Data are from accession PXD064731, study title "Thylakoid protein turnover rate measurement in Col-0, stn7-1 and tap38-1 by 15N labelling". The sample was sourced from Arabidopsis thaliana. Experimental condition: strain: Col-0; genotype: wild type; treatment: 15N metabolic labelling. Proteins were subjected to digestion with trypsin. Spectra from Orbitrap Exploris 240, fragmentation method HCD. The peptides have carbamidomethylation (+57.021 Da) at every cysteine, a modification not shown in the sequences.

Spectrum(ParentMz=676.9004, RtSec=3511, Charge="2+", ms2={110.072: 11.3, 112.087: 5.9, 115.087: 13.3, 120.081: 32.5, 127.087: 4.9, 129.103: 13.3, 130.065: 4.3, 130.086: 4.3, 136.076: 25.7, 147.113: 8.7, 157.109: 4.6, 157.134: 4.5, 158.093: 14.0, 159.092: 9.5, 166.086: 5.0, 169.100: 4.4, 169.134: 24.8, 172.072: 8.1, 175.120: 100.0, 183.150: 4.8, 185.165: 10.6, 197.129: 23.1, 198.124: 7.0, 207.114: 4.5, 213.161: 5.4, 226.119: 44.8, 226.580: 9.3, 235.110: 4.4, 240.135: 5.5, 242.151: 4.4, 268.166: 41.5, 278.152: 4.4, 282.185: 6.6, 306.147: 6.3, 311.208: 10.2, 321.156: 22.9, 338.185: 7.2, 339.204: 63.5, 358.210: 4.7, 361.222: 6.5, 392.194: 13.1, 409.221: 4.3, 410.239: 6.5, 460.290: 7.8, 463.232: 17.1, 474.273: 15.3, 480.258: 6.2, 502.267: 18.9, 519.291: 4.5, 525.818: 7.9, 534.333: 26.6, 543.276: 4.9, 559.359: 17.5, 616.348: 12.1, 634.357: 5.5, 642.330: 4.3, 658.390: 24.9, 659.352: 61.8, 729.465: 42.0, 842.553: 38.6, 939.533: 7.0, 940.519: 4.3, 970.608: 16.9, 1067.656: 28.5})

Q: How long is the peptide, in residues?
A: Peptide length = 13 residues.

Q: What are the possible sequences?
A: GDLPQLAVVVSVR (99%)

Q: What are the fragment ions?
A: 175.120 = y1, 361.222 = y3, 460.290 = y4, 559.359 = y5, 729.465 = y7, 842.553 = y8, 970.608 = y9, 1067.656 = y10, 534.333 = y10++, 157.109 = y1-H2O, 158.093 = y1-NH3, 525.818 = y10-NH3++, 339.204 = int(LPQ), 410.239 = int(PQLA), 112.087 = imm. R-NH3

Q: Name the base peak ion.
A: Ion: y1. m/z: 175.120. Corresponds to the last residue (R), charge 1+.

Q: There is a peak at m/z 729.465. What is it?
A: The ion y7 accounts for m/z 729.465: the last 7 residues (AVVVSVR), charge 1+.

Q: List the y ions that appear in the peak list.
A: y1, y3, y4, y5, y7, y8, y9 and y10.